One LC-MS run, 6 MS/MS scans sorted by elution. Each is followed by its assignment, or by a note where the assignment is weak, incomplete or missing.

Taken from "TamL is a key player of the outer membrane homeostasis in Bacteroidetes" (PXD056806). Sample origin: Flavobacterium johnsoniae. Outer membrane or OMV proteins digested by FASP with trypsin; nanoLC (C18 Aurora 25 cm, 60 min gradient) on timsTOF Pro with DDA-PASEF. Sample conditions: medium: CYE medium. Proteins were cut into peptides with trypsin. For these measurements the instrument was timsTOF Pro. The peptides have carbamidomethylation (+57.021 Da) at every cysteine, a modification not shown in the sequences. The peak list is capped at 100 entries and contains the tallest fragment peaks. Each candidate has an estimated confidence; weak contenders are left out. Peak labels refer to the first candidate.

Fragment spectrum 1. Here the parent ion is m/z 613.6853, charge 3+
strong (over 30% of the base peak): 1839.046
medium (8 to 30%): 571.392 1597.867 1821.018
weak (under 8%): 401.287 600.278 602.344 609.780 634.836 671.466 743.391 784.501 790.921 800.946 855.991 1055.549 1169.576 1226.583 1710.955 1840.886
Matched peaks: 401.287 -> y3, 571.392 -> y5, 634.836 -> b12²⁺, 784.501 -> y7, 790.921 -> y15-NH3²⁺, 855.991 -> y16²⁺, 1055.549 -> b10, 1597.867 -> y15, 1710.955 -> y16, 1839.046 -> p
Best match: KILDRGEAGDNVGLLLR - 0.90
Theoretical neutral mass: 1838.0374 Da | Error: -1.8 ppm | Share of listed intensity explained: 84% | Species: Flavobacterium johnsoniae | Observed mass: 1838.034 Da

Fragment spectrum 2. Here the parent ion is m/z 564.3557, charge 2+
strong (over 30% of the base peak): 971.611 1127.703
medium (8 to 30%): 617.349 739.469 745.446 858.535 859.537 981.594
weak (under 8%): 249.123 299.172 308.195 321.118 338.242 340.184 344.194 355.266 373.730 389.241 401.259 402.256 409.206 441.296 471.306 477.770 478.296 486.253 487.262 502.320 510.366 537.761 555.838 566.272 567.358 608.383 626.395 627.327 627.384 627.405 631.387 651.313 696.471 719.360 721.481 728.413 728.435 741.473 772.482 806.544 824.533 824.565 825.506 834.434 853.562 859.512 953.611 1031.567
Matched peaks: 389.241 -> y3, 502.320 -> y4, 555.838 -> p-NH3²⁺, 608.383 -> b6-H2O, 617.349 -> y5, 626.395 -> b6, 728.413 -> y6-NH3, 739.469 -> b7, 745.446 -> y6, 858.535 -> y7, 859.537 -> y7 iso1, 953.611 -> y8-H2O, 971.611 -> y8, 981.594 -> b9, 1127.703 -> p
Best match: GVLLKDILEK - 0.99
Theoretical neutral mass: 1126.6962 Da | Error: +0.6 ppm | Share of listed intensity explained: 65% | Observed mass: 1126.697 Da

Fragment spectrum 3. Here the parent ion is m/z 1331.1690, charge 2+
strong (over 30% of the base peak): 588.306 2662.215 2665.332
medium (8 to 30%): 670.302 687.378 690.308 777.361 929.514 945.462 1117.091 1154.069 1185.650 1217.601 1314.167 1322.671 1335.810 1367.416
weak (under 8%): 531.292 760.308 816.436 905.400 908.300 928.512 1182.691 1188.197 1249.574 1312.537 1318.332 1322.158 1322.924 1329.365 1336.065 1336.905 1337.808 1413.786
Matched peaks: 531.292 -> y5, 588.306 -> y6, 687.378 -> y7, 690.308 -> b6, 760.308 -> b7-NH3, 905.400 -> b9, 928.512 -> y9, 1185.650 -> y12, 1217.601 -> y24²⁺, 1322.158 -> p-H2O²⁺, 1322.671 -> p-NH3²⁺, 1413.786 -> y14
Best match: QVEGFESGATLEEVGTVLQVGDGIAR - 0.90
Theoretical neutral mass: 2660.3293 Da | Error: -2.2 ppm | Share of listed intensity explained: 30% | Species: Flavobacterium johnsoniae | Observed mass: 2660.323 Da

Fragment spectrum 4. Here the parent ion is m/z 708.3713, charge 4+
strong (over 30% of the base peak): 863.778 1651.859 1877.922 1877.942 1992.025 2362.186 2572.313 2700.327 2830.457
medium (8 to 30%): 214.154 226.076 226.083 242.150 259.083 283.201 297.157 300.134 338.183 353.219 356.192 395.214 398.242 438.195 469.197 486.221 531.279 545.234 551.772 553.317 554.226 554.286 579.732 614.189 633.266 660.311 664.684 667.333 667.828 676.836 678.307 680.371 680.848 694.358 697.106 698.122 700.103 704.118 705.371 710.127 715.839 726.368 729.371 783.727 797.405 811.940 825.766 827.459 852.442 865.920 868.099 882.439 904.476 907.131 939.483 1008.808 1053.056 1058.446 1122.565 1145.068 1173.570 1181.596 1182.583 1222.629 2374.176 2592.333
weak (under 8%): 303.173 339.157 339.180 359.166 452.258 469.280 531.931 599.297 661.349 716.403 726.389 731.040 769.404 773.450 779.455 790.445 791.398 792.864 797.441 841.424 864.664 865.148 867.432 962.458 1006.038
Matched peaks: 214.154 -> a2, 242.150 -> b2, 303.173 -> y3, 338.183 -> b3-H2O, 356.192 -> b3, 398.242 -> int(LLNG), 452.258 -> b4-NH3, 469.280 -> b4, 486.221 -> int(NIEE), 531.279 -> y5, 531.931 -> y14³⁺, 551.772 -> y10²⁺, 667.333 -> y12-NH3²⁺, 704.118 -> p-NH3⁴⁺, 797.405 -> y14²⁺, 825.766 -> y22³⁺, 863.778 -> y23³⁺, 882.439 -> y16²⁺, 939.483 -> y17²⁺, 1181.596 -> y21²⁺, 1877.942 -> y17, 2362.186 -> y21, 2572.313 -> y23-NH3, 2700.327 -> y24-NH3, 2830.457 -> p
Best match: IQNIEELLNGIKDFTEGQKEIDGAR - 0.90
Theoretical neutral mass: 2829.4509 Da | Error: +1.9 ppm | Share of listed intensity explained: 41% | Observed mass: 2829.456 Da

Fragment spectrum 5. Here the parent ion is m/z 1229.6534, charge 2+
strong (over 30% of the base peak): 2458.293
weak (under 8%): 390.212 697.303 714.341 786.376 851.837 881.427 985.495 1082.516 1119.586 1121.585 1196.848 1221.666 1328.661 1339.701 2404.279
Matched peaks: 390.212 -> y3, 697.303 -> b7-NH3, 714.341 -> b7, 881.427 -> b9-NH3, 985.495 -> b10, 1119.586 -> y10, 1339.701 -> b13, 2458.293 -> p
Best match: GESVQNVALSQILPSGFEIVNTR - 0.60; else none of these - 0.40
Observed mass: 2457.292 Da

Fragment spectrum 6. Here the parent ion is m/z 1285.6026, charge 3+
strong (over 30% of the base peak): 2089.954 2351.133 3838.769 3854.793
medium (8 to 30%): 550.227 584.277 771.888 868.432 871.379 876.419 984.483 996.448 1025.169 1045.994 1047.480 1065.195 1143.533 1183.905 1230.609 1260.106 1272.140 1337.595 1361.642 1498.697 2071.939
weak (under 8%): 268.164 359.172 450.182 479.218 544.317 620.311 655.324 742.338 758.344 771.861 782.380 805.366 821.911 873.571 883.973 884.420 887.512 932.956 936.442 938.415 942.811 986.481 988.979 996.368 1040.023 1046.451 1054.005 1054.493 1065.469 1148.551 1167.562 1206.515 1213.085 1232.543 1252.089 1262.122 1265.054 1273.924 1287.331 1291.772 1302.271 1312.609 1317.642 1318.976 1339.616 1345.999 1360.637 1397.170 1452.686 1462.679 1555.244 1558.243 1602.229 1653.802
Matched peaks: 268.164 -> int(PVA), 359.172 -> int(PFN), 550.227 -> b4, 584.277 -> y4, 655.324 -> y5, 742.338 -> y6, 871.379 -> y7, 932.956 -> y16²⁺, 984.483 -> y8, 1046.451 -> b9-H2O, 1054.005 -> y18²⁺, 1167.562 -> y20-NH3²⁺, 1260.106 -> y22²⁺, 1360.637 -> y24²⁺, 1498.697 -> y12, 2071.939 -> b19-H2O, 2089.954 -> b19, 2351.133 -> y20, 3854.793 -> p
Best match: DFWTPTNTTASNPAPFNQVPVASTYYLESADFFR - 0.90
Theoretical neutral mass: 3853.7900 Da | Error: -1.0 ppm | Share of listed intensity explained: 45% | Species: Flavobacterium johnsoniae | Observed mass: 3853.786 Da